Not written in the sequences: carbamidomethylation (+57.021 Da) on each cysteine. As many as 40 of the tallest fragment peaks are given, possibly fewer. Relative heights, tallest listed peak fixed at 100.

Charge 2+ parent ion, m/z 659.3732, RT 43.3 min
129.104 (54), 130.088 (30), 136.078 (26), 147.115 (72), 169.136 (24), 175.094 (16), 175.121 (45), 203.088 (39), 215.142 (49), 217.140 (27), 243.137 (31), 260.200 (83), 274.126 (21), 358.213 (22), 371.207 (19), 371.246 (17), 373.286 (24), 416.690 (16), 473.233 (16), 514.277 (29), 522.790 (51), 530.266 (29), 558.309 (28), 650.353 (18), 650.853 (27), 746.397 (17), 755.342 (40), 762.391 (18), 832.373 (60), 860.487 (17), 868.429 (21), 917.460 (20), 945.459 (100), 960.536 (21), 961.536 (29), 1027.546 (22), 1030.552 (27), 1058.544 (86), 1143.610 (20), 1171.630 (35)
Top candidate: RVDMSGEGIILK
Confidence: good, 90%
PTMs: none
Formula: C56H100N16O18S
Calculated mass: 1316.7122 Da
Backbone bonds with an ion: 5 of 11
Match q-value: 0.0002
From protein: DUF2187 domain-containing protein (BTBSAS_40124, A0A1D2K490)
Location: 21-32
Taxon: Brochothrix thermosphacta
Neutral mass: 1316.732 Da
Order not fixed by the main ion series: R1-D3, M4-G8
Peak identities:
129.104 54 y1-H2O
130.088 30 y1-NH3
136.078 26 ?
147.115 72 y1
169.136 24 ?
175.094 16 ?
175.121 45 ?
203.088 39 ?
215.142 49 ?
217.140 27 ?
243.137 31 ?
260.200 83 y2
274.126 21 ?
358.213 22 ?
371.207 19 b3
371.246 17 ?
373.286 24 y3
416.690 16 b8^2+
473.233 16 b9^2+
514.277 29 ?
522.790 51 ?
530.266 29 ?
558.309 28 ?
650.353 18 ?
650.853 27 precursor-NH3^2+
746.397 17 ?
755.342 40 ?
762.391 18 ?
832.373 60 b8
860.487 17 ?
868.429 21 ?
917.460 20 a9
945.459 100 b9
960.536 21 ?
961.536 29 ?
1027.546 22 ?
1030.552 27 a10
1058.544 86 b10
1143.610 20 ?
1171.630 35 b11

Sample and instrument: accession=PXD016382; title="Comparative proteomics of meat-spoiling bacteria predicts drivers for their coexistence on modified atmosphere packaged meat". Conditions of this sample: material: bacterial cells; medium: meat simulation medium; time: exponential growth phase. Protein cleavage by trypsin. Data were collected with HCD fragmentation on Q Exactive HF-X.